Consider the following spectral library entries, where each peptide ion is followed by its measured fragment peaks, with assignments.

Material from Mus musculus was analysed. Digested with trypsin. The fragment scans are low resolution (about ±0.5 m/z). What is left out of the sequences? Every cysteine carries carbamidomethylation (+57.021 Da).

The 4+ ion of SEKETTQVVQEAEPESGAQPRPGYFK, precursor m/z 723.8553
199.13 24 b2-H2O
201.10 12
227.10 24
228.16 11
258.13 12
294.24 10 y2
329.12 10
390.17 10
393.99 11
402.57 12
403.45 10
452.27 11 b8^2
478.81 15
529.31 12
570.28 12
571.25 10
589.20 11
600.93 10
604.48 25 y11^2
605.36 11
611.19 17
616.13 10
625.15 13
630.43 14 b11^2
643.24 10
644.06 15
652.13 11
653.45 10
656.43 12
661.92 11
668.70 14
669.62 11
685.65 12
688.30 10
692.05 10
699.43 11
706.07 21
706.99 11
708.71 11
717.60 100 y13^2
718.50 43
762.00 12
773.16 19
774.07 10
786.50 10 b7-H2O
804.46 26 b7
805.47 11 b7+i
813.40 10
817.56 11 y15^2
855.51 10
864.54 38 y7
865.54 17 y7+i
882.54 12
890.61 14
903.51 24 b8
904.50 16 b8+i
937.69 16
993.57 11
1002.56 15 b9
1120.67 16 y10
1207.66 31 y11
1208.63 23 y11+i
1433.77 28 y13
1434.75 20 y13+i
Est. probability: 0.99

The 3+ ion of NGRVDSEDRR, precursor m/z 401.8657
112.08 18
129.08 100
130.06 26
136.35 12
166.11 84
166.72 15
175.14 58 y1
215.15 16
223.75 91 y3^2
224.98 12
269.21 12
272.26 15
276.32 14
284.55 16
286.17 12
288.31 12
290.19 13
298.98 21
303.18 13
314.23 30
323.38 16
328.30 27 b3
331.61 82 y5^2 or y2
332.21 33
333.27 13
342.12 17
352.32 12
365.05 13
367.32 30
368.43 13
369.41 14
371.14 22
376.34 13
382.33 13
384.04 35
385.04 16
386.17 19
389.30 37 y6^2
390.20 22
393.00 15
396.29 24 precursor-H2O^3
420.05 14
428.15 20
429.37 30
430.34 14
438.56 26
439.19 19 y7^2
443.43 12
459.35 12
470.48 15
500.43 12
508.53 14
515.38 15 b9^2
516.41 17
524.46 25
525.25 13
532.44 12
536.81 23
541.61 14
542.38 52 b5
584.42 13
645.40 16
730.42 13
873.44 15 b8
Est. probability: 0.99

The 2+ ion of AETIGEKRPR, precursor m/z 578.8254
110.12 44
112.09 11
129.13 34
173.17 20 a2
175.16 23 y1
187.16 15
201.09 46 b2
272.23 25 y2
278.73 18
284.20 15 b3-H2O
302.18 32 b3
354.94 14
357.05 13
371.95 18 y6^2
374.79 17
406.98 16
411.29 11 y3-NH3
419.89 12
428.43 27 y3 or y7^2
429.52 14
457.09 14
470.14 27
470.96 11
478.95 100 y8^2
488.59 10
498.32 25
500.44 11
514.29 17
515.43 32
517.15 12
522.22 11
524.40 11
529.21 19
530.25 29
531.12 10
534.63 18
536.32 45
539.43 17 y4-NH3
543.20 15
544.08 12
548.59 21
552.31 13
556.52 38 y4
557.59 34
560.64 15
561.46 32
562.33 13
569.74 23 precursor-H2O^2
570.41 76
611.44 23
643.47 12
675.34 18
682.46 10
725.50 45 y6-NH3
726.40 19 y6-NH3+i
742.54 33 y6
743.50 11 y6+i
771.43 13
858.45 17
859.40 11
885.53 15 b8
939.60 13 y8-NH3
956.65 16 y8
1000.67 13
Est. probability: 0.99

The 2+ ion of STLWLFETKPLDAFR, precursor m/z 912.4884
157.07 15 y1-H2O
159.08 79 W immonium
175.09 17 y1
185.15 16
189.10 13 b2
217.12 12
272.14 25
284.19 54 b3-H2O
285.17 13
300.17 32
301.23 16
302.26 25 b3
303.14 18
304.20 12
325.12 13
326.10 12
362.23 14
378.32 12
393.27 66 y3
394.19 13 y3+i
397.30 14
451.62 13
460.27 18 a4
488.34 24 b4
508.27 16 y4
530.14 15
544.25 13
567.26 13
572.31 13
573.31 17 a5
593.23 14
599.42 13
607.39 13
612.72 14
614.93 13
625.19 13
667.16 13
669.48 15
680.57 12
685.43 13
701.32 16 y6-NH3
718.47 64 y6
719.47 24 y6+i
749.43 15
810.01 12
830.98 15
837.96 12
846.55 22 y7
847.60 16
891.70 17
896.58 16
947.62 53 y8
948.56 24 y8+i
1003.06 13
1006.73 14
1076.61 39 y9
1077.68 19 y9+i
1114.47 15
1223.65 100 y10
1224.64 51 y10+i
1225.58 15
1336.63 34 y11
1337.80 42
1523.80 15
Est. probability: 0.99

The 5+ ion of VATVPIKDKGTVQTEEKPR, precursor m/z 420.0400
173.10 75
175.08 27 y1
183.14 47
211.24 12
226.15 19
235.25 12
249.25 30
254.21 13 b3-H2O or y2-H2O
255.14 16 y2-NH3 or b3-NH3
256.25 11
272.19 57 y2 or b3
307.17 36
323.51 11
333.29 11
356.28 12
361.16 11
377.02 11
380.29 10 y6^2
384.34 14
385.19 17
388.23 25
394.26 24
398.13 11
400.35 27 y3
402.15 25
403.18 13
405.36 12
406.38 55
411.44 19
432.45 22
435.58 24
455.62 19
469.93 29
475.84 12
478.33 19
495.37 13
497.36 100
498.38 32
500.49 12
506.00 16
512.48 10
525.60 11
529.39 18 y4
533.80 50
534.43 53
535.33 13
553.34 21
563.44 10
570.43 18
576.24 40 y15^3
637.02 19 y11^2
658.32 14 y5
667.39 20
668.35 11
694.48 17 y12^2
738.47 13
749.47 13
758.61 47 y13^2
759.47 64 y6
760.37 15 y6+i
815.13 14 y14^2
870.51 12 y7-NH3
887.47 18 y7
1144.69 11 y10
Est. probability: 0.99